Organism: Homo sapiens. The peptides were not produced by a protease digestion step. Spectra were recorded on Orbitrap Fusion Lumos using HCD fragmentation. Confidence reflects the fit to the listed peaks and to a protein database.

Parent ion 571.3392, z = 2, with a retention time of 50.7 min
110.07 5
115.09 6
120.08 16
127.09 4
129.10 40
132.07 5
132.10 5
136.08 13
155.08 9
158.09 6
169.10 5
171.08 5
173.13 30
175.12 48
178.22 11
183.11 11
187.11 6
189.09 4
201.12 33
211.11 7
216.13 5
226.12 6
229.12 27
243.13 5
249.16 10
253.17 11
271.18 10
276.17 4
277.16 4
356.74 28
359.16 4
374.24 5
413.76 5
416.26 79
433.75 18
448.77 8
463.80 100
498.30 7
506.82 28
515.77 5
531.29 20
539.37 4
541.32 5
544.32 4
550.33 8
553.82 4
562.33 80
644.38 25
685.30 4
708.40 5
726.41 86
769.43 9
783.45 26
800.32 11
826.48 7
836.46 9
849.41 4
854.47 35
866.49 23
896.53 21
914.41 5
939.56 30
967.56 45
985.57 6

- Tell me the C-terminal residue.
  The residue is arginine (R).

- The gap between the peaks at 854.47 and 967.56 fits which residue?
  Here the gap is 113.09, a match for leucine or isoleucine (L/I) with its residue mass of 113.08.

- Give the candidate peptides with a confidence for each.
  EVIRLDGAIR
Estimated confidence: almost certain
Other possibilities: none

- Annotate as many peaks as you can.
  175.12 y1; 416.26 y4; 531.29 y5; 644.38 y6; 506.82 y9^2; 229.12 b2; 498.30 b4; 726.41 b6; 854.47 b8; 967.56 b9; 158.09 y1-NH3; 271.18 y2-NH3; 896.53 y8-NH3; 448.77 y8-NH3^2; 211.11 b2-H2O; 708.40 b6-H2O; 836.46 b8-H2O; 201.12 a2; 826.48 a8; 939.56 a9; 562.33 precursor-H2O^2